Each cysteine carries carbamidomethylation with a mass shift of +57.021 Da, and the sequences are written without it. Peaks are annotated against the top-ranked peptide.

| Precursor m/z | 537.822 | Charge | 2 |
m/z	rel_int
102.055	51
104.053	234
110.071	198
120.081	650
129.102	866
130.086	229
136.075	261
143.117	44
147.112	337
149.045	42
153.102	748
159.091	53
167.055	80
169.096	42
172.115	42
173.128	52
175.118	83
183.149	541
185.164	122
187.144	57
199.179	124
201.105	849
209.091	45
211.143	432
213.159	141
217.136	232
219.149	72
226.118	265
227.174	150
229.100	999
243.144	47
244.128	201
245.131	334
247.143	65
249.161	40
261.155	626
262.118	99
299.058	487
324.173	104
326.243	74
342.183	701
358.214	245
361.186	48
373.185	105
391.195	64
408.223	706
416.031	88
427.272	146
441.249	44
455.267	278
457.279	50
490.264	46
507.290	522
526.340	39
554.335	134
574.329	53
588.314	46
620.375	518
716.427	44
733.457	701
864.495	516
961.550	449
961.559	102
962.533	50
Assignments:
mz,ion
147.112,y1
261.155,y2
408.223,y3
507.290,y4
620.375,y5
733.457,y6
864.495,y7
961.550,y8
211.143,b2
342.183,b3
455.267,b4
129.102,y1-H2O
130.086,y1-NH3
243.144,y2-H2O
244.128,y2-NH3
391.195,y3-NH3
490.264,y4-NH3
716.427,y6-NH3
324.173,b3-H2O
183.149,a2
427.272,a4
185.164,int IV-CO
199.179,int II-CO
201.105,int PM-CO
213.159,int IV
217.136,int MI-CO
219.149,int VF-CO
227.174,int II
229.100,int PM
245.131,int MI
247.143,int VF
262.118,int FN
326.243,int IIV
358.214,int MII
361.186,int VFN
457.279,int MIIV
554.335,int PMIIV
104.053,imm(M)
120.081,imm(F)
Top candidate: LPMIIVFNK 0.99
Chemical formula: C52H87N11O11S
Calculated mass: 1073.6307 Da
Backbone bonds with an ion: 8 of 8
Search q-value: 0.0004
Order not shown by the fragments: none

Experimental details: Taxon: Saccharomycopsis capsularis. Conditions of this sample: strain: CBS5638; material: cells; time: 3 days (vegetative growth); medium: YPD agar. The enzyme used for digestion was trypsin. Instrument for these spectra: Q Exactive. The peak lists were processed by MaxQuant, which moves fragments of known charge to their 1+ m/z.